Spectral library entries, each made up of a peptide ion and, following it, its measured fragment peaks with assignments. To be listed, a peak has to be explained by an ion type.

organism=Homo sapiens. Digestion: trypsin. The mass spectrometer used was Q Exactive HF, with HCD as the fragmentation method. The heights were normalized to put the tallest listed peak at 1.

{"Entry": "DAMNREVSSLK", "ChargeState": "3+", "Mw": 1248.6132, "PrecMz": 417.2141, "mz_array": [129.102,130.086,147.113,159.077,173.129,187.071,201.124,260.197,347.229,402.192,434.261,466.761,531.234,532.282], "intensity_array": [0.83,0.53,0.57,1.00,0.05,0.21,0.09,0.11,0.08,0.05,0.17,0.06,0.06,0.13], "assignment": ["y1-18","y1-17","y1","a2","SL-28 internal","b2","SL internal","y2","y3","MNR internal","y4","y8(2+)","MNRE internal","y9(2+)"]}
Certainty: 99%